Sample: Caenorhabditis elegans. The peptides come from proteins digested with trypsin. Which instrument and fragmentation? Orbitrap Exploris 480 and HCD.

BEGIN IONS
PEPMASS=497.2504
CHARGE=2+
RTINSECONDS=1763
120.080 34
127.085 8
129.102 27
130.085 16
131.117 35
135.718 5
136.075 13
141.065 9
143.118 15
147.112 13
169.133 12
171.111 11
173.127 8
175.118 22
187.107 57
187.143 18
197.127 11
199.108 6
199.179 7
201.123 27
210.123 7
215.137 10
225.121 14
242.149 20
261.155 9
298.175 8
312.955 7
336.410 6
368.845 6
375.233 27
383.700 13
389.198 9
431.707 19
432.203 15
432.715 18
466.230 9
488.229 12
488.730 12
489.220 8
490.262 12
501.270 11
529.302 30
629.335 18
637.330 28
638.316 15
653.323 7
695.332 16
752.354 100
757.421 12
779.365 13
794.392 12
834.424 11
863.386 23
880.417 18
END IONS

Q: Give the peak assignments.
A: 175.12 y1+ +R; 375.23 y3+ +SI; 490.26 y4+ +D; 637.33 y5+ +F; 752.35 y6+ +D; 880.42 y7+ +Q; 242.15 b2+ +LQ; 863.39 y7-NH3+; 431.71 y7-H2O++; 225.12 b2-NH3+; 120.08 imm. F

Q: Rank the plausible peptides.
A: LQDFDSIR (prob. 90%)